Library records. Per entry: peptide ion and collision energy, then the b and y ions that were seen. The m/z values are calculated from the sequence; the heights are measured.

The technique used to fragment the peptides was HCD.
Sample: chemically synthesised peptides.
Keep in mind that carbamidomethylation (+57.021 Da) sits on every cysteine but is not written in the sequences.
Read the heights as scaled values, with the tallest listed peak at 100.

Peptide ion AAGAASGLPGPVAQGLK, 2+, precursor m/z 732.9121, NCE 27
'866.509','100' "y9"
'599.315','17' "b8"
'1123.647','13' "y12"
'271.140','10' "b4"
'1036.615','10' "y11"
'486.231','7' "b7"
'200.103','7' "b3"
'342.177','7' "b5"
'1194.684','6' "y13"
'979.594','5' "y10"
'516.314','4' "y5"
'769.457','3' "y8"
'433.758','3' "y9²⁺"
'712.435','2' "y7"
'317.218','2' "y3"
'445.277','2' "y4"
'429.209','2' "b6"
'147.113','1' "y1"
'143.081','1' "b2"
'696.367','1' "b9"
'753.389','1' "b10"
'697.394','1' "y16²⁺"
'260.197','1' "y2"
'1020.547','1' "b13"
'949.510','1' "b12"
'1322.743','1' "y15"
'661.875','1' "y15²⁺"

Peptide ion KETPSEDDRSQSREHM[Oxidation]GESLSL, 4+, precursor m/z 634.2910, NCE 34
'219.134','100' "y2"
'132.102','81' "y1"
'734.982','21' "b19³⁺"
'359.193','16' "b3"
'258.145','15' "b2"
'705.971','12' "b18³⁺"
'787.347','9' "b7"
'965.421','9' "b16²⁺"
'529.741','6' "b9²⁺"
'772.677','5' "b20³⁺"
'594.938','5' "b15³⁺"
'110.071','4' "imm(H)"
'801.687','4' "b21³⁺"
'725.991','4' "y19³⁺"
'752.349','3' "y7"
'643.950','3' "b16³⁺"
'1088.482','2' "y19²⁺"
'1101.969','2' "b19²⁺"
'662.957','2' "b17³⁺"
'637.286','2' "b11²⁺"
'891.904','1' "b15²⁺"
'1039.956','1' "y18²⁺"
'802.687','1' "y21³⁺"
'573.257','1' "b10²⁺"
'332.218','1' "y3"
'509.729','1' "y9²⁺"

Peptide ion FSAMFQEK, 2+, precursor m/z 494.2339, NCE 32
'753.360','100' "y6"
'840.392','96' "y7"
'551.282','57' "y4"
'682.323','45' "y5"
'235.108','37' "b2"
'404.214','18' "y3"
'276.155','14' "y2"
'147.113','12' "y1"
'306.145','9' "b3"
'437.185','6' "b4"
'341.665','2' "y5²⁺"
'377.184','1' "y6²⁺"

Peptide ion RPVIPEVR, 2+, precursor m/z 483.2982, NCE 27
'274.187','100' "y2"
'692.409','73' "b6"
'809.488','22' "y7"
'175.119','20' "y1"
'791.477','9' "b7"
'466.314','7' "b4"
'405.248','4' "y7²⁺"
'500.283','4' "y4"
'613.367','2' "y5"
'712.435','1' "y6"
'563.366','1' "b5"
'282.187','1' "b5²⁺"
'346.708','1' "b6²⁺"
'353.230','1' "b3"
'254.161','1' "b2"

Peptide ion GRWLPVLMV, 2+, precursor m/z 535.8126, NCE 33
'822.498','100' "b7"
'709.414','64' "b6"
'249.127','30' "y2"
'953.539','15' "b8"
'513.293','13' "b4"
'305.677','12' "b5²⁺"
'118.086','7' "y1"
'355.211','6' "b6²⁺"
'411.753','6' "b7²⁺"
'214.130','3' "b2"
'400.209','2' "b3"
'558.332','1' "y5"
'610.346','1' "b5"
'477.273','1' "b8²⁺"

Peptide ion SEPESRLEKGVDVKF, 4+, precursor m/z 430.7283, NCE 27
'501.944','100' "y13³⁺"
'217.082','23' "b2"
'166.086','20' "y1"
'393.250','9' "y3"
'639.364','8' "y11²⁺"
'703.886','7' "y12²⁺"
'294.181','6' "y2"
'469.593','3' "y12³⁺"
'664.366','3' "y6"
'426.579','3' "y11³⁺"
'508.277','2' "y4"

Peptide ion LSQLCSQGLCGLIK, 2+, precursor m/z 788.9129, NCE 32
'1135.560','100' "y10"
'975.529','80' "y9"
'329.182','66' "b3"
'147.113','63' "y1"
'760.439','60' "y7"
'260.197','60' "y2"
'1248.644','42' "y11"
'590.333','33' "y5"
'430.302','27' "y4"
'442.266','24' "b4"
'888.497','21' "y8"
'201.123','16' "b2"
'703.417','10' "y6"
'987.493','8' "b9"
'1376.703','6' "y12"
'373.281','6' "y3"
'568.284','6' "y10²⁺"

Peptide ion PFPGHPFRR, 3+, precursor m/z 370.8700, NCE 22
'433.741','100' "y7²⁺"
'507.275','16' "y8²⁺"
'245.128','8' "b2"
'288.174','3' "y4²⁺"
'175.119','2' "y1"
'575.341','2' "y4"
'385.214','2' "y6²⁺"
'356.704','2' "y5²⁺"
'536.262','1' "b5"

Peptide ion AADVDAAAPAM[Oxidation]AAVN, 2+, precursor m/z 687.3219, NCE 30
'689.329','100' "y7"
'258.108','95' "b3"
'133.061','89' "y1"
'614.278','78' "b7"
'685.315','75' "b8"
'232.129','64' "y2"
'543.241','55' "b6"
'472.204','41' "b5"
'357.177','40' "b4"
'760.366','30' "y8"
'143.081','19' "b2"
'1000.440','16' "b11"
'1071.478','15' "b12"
'853.405','13' "b10"
'1142.515','12' "b13"
'521.239','8' "y5"
'303.166','5' "y3"
'374.203','5' "y4"
'831.403','4' "y9"
'782.368','3' "b9"
'1241.583','2' "b14"
'592.276','2' "y6"

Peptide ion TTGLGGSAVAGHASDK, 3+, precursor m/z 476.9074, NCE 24
'613.810','100' "y14²⁺"
'528.757','71' "y12²⁺"
'203.103','33' "b2"
'685.326','25' "y7"
'585.299','15' "y13²⁺"
'664.334','15' "y15²⁺"
'500.246','11' "y11²⁺"
'147.113','9' "y1"
'855.432','9' "y9"
'784.395','9' "y8"
'260.124','8' "b3"
'471.736','6' "y10²⁺"
'1056.507','6' "y12"
'428.220','5' "y9²⁺"
'557.268','4' "y5"
'420.209','4' "y4"
'373.208','4' "b4"
'392.701','3' "y8²⁺"
'343.167','3' "y7²⁺"

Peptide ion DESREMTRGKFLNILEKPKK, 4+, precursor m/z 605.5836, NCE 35
'372.261','100' "y3"
'147.113','74' "y1"
'782.880','67' "b13²⁺"
'742.482','44' "y6"
'629.398','40' "y5"
'725.859','30' "b12²⁺"
'500.355','24' "y4"
'245.077','23' "b2"
'275.208','16' "y2"
'839.422','15' "b14²⁺"
'559.951','13' "b14³⁺"
'522.256','12' "b13³⁺"
'960.486','11' "b16²⁺"
'1024.533','10' "b17²⁺"
'669.317','10' "b11²⁺"
'371.745','9' "y6²⁺"
'595.783','9' "b10²⁺"
'758.407','8' "b19³⁺"
'484.242','8' "b12³⁺"
'855.566','7' "y7"
'895.965','4' "b15²⁺"
'428.287','3' "y7²⁺"
'715.709','3' "b18³⁺"
'485.308','2' "y8²⁺"
'248.166','2' "y6³⁺"
'503.225','2' "b8²⁺"
'617.253','2' "b5"
'488.210','2' "b4"
'315.203','2' "y5²⁺"
'250.681','2' "y4²⁺"
'446.547','1' "b11³⁺"

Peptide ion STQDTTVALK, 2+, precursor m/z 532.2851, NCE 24
'438.245','100' "y8²⁺"
'875.483','94' "y8"
'747.425','82' "y7"
'189.087','66' "b2"
'488.769','33' "y9²⁺"
'331.234','29' "y3"
'632.398','27' "y6"
'147.113','17' "y1"
'531.350','16' "y5"
'260.197','11' "y2"
'432.173','10' "b4"
'430.302','10' "y4"
'317.146','5' "b3"
'533.220','5' "b5"
'804.373','2' "b8"
'917.457','2' "b9"
'733.336','1' "b7"
'316.703','1' "y6²⁺"
'634.268','1' "b6"
'976.531','1' "y9"

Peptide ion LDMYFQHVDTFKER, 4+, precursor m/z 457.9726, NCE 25
'735.362','100' "y11²⁺"
'653.831','72' "y10²⁺"
'572.600','45' "y13³⁺"
'534.257','44' "y12³⁺"
'490.577','34' "y11³⁺"
'516.267','27' "y8²⁺"
'229.118','20' "b2"
'580.296','13' "y9²⁺"
'340.690','10' "y5²⁺"
'436.223','8' "y10³⁺"
'795.400','7' "y6"
'894.468','5' "y7"
'432.257','5' "y3"
'447.738','4' "y7²⁺"
'1031.527','4' "y8"
'680.373','4' "y5"
'304.162','3' "y2"
'398.203','2' "y6²⁺"
'175.119','2' "y1"
'579.325','2' "y4"
'360.159','1' "b3"
'344.514','1' "y8³⁺"
'290.166','1' "y4²⁺"
'800.882','1' "y12²⁺"
'523.222','1' "b4"
'216.632','1' "y3²⁺"
'1159.585','1' "y9"
'387.200','1' "y9³⁺"